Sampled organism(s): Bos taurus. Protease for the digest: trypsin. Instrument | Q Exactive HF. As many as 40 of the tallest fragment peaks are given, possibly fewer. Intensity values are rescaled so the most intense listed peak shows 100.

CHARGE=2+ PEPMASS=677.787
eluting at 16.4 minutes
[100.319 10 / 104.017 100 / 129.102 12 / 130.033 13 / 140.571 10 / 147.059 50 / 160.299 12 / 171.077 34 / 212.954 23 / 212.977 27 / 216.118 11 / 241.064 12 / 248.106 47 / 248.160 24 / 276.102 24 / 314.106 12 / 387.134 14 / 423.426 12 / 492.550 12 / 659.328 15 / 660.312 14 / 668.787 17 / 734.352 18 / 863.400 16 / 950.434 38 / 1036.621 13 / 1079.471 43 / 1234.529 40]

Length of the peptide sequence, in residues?
Residue count: 11.

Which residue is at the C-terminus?
Lysine (K).

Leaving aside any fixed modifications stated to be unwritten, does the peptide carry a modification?
Yes, namely propionamide on C1.

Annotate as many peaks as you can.
248.16 y2+
734.35 y6+
863.40 y7+
950.43 y8+
1079.47 y9+
276.10 b2+
129.10 y1-H2O+
387.13 b3-H2O+
147.06 a1+
248.11 a2+
668.79 precursor-H2O++

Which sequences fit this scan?
C[Propionamide]TESEEEEVTK
Confidence: high, 99%

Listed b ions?
b2.

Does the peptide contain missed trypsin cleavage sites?
Missed cleavages: none.

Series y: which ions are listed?
y2, y6, y7, y8 and y9.

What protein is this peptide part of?
Ubiquitin carboxyl-terminal hydrolase 14 (USP14, Q0IIF7), residues 257 to 267.